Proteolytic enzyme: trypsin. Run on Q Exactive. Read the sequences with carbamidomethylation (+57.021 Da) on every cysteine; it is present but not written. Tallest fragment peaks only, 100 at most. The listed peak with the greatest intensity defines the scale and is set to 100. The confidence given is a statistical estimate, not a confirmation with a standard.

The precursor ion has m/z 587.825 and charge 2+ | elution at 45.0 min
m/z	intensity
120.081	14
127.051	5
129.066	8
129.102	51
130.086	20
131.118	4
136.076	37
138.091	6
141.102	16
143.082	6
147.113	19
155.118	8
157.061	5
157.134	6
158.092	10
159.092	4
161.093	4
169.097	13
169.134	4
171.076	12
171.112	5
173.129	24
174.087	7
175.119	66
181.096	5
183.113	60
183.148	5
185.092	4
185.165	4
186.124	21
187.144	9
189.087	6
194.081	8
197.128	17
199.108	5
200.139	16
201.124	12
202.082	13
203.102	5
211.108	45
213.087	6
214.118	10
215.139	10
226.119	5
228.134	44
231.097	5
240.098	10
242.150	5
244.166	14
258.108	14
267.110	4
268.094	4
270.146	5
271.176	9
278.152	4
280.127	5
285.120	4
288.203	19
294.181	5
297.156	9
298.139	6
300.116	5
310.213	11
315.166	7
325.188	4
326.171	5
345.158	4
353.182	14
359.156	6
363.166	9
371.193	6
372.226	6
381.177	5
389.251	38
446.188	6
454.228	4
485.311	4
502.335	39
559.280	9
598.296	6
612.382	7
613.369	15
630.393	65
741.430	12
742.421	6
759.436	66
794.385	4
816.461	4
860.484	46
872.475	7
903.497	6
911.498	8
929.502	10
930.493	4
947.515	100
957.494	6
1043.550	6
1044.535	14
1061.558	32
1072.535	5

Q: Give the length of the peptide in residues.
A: 10 amino acid residues.

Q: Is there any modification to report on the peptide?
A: No, none to report.

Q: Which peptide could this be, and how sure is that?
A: LNSTEQLTLR 0.99

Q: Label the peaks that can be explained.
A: 158.092 [y1-NH3], 161.093 [int ST-CO], 171.076 [int ST-H2O], 174.087 [int NS-CO], 175.119 [y1], 187.144 [int LT-CO], 189.087 [int ST], 197.128 [int LT-H2O], 200.139 [a2], 202.082 [int NS], 203.102 [int TE-CO], 211.108 [b2-NH3], 213.087 [int TE-H2O], 215.139 [int LT], 228.134 [b2], 231.097 [int TE], 240.098 [int EQ-H2O], 242.150 [int QL], 258.108 [int EQ], 271.176 [y2-NH3], 288.203 [y2], 297.156 [b3-H2O], 298.139 [b3-NH3], 315.166 [b3], 353.182 [int EQL-H2O], 359.156 [int TEQ], 371.193 [int EQL], 372.226 [y3-NH3], 389.251 [y3], 446.188 [int STEQ], 485.311 [y4-NH3], 502.335 [y4], 612.382 [y5-H2O], 613.369 [y5-NH3], 630.393 [y5], 741.430 [y6-H2O], 759.436 [y6], 860.484 [y7], 929.502 [y8-H2O], 930.493 [y8-NH3], 947.515 [y8], 1043.550 [y9-H2O], 1044.535 [y9-NH3], 1061.558 [y9]

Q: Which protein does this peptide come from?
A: Conserved domain protein (TDE_2566, Q73JZ9), residues 543 to 552.

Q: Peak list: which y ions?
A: y1, y2, y3, y4, y5, y6, y7, y8 and y9.